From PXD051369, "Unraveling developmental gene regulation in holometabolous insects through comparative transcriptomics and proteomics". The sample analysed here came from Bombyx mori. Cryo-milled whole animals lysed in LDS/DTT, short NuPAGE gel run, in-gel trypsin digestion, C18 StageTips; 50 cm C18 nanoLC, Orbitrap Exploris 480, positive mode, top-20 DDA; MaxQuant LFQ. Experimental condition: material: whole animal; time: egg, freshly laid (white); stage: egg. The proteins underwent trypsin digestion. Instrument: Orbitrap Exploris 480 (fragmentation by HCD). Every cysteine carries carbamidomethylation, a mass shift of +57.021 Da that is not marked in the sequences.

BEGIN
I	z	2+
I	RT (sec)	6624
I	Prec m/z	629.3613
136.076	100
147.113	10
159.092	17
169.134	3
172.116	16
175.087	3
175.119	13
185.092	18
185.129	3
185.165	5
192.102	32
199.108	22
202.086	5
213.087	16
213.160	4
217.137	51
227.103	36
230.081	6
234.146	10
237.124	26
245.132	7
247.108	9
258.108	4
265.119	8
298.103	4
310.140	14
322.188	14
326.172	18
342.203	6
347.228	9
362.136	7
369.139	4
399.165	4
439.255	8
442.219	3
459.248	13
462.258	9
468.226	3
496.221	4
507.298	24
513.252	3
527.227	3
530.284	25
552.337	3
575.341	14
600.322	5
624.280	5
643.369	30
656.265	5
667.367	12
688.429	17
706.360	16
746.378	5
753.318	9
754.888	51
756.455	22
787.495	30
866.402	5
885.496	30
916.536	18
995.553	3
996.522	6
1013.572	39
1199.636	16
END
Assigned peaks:
ion	m/z
a2	217.137
y7	787.495
y9++	507.298
y8	916.536
PEV internal	326.172
y6	688.429
y5	575.341
PEVLLD internal	667.367
y1	147.113
y2	234.146
y3	347.228
y4	462.258
LPEV internal	439.255
b2	245.132
EVL internal	342.203
PEVLL internal	552.337
Proposed peptide: MLPEVLLDLSK - 99%
Modifications: none
Mass error: +2.4 ppm
Share of listed intensity explained: 26%
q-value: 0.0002
Neutral mass: 1256.708 Da
Residues the ladder does not order: M1-L2
Looks chimeric with: YTDPPDWQEILAHFR/3 at m/z 629.97, with y1 175.119, b2 265.119, y2 322.188, y3 459.248, y4 530.284, y5 643.369, y6 756.455, y7 885.496, y9 1199.636